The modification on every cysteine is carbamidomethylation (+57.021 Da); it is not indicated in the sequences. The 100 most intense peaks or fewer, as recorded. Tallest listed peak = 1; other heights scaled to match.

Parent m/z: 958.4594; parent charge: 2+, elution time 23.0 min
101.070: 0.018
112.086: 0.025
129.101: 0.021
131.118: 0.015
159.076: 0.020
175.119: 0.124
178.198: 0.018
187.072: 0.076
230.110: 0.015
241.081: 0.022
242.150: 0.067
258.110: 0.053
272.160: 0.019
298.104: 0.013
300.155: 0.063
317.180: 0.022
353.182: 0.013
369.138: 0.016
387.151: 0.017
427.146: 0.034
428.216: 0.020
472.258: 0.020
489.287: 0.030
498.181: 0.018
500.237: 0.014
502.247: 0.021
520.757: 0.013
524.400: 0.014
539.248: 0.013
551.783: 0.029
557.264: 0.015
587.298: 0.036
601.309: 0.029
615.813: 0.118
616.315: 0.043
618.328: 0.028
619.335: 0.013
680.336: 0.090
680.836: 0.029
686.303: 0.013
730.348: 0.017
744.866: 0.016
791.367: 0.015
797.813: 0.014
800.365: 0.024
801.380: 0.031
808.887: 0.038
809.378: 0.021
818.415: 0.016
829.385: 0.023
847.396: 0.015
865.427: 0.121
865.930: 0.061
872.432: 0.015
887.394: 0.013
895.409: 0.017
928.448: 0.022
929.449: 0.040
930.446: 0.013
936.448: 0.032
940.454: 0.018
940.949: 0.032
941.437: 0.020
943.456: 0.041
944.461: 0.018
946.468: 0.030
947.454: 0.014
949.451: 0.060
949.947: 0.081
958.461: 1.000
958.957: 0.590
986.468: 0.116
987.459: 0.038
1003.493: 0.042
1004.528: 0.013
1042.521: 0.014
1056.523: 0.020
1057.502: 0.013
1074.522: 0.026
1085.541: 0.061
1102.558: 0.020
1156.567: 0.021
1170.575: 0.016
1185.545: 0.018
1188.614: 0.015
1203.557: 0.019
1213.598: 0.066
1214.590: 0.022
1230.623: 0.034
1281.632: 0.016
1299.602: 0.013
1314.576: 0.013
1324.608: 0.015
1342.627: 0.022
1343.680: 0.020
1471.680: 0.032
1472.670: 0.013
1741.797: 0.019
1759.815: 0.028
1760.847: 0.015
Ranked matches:
- GELQEEGAVGGAAEETGRR, very strong
Modified residues: none; Calculated monoisotopic mass: 1914.9031 Da; Mass error: +0.6 ppm; Share of listed intensity explained: 81%; Observed mass: 1914.904 Da
Ions assigned:
101.070	imm(Q)
112.086	imm(R-17)
159.076	a2
175.119	y1
187.072	b2
242.150	internal LQ
258.110	internal QE
272.160	a3
300.155	b3
369.138	internal QEE-18
387.151	internal QEE
428.216	b4
472.258	y4-17
489.287	y4
500.237	internal ELQE
502.247	y10(2+)
539.248	b5-18
551.783	y11(2+)
557.264	b5
587.298	y12(2+)
601.309	y5-17
615.813	y13(2+)
616.315	y13(2+) 13C
618.328	y5
619.335	y5 13C
680.336	y14(2+)
680.836	y14(2+) 13C
686.303	b6
730.348	y6-17
744.866	y15(2+)
800.365	y16-17(2+)
801.380	y7-17
808.887	y16(2+)
818.415	y7
865.427	y17(2+)
865.930	y17(2+) 13C
872.432	y8-17
895.409	b9-18
928.448	y9-18
929.449	y9-17
930.446	y9-17 13C
946.468	y9
949.451	p-18(2+)
949.947	p-17(2+)
958.461	p(2+)
958.957	p(2+) 13C
986.468	y10-17
1003.493	y10
1085.541	y11-17
1102.558	y11
1156.567	y12-17
1213.598	y13-17
1230.623	y13
1342.627	y14-17
1471.680	y15-17
1741.797	b18

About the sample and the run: Sample details: run type: standard. Fragmentation mode: HCD. Material: synthetic peptides.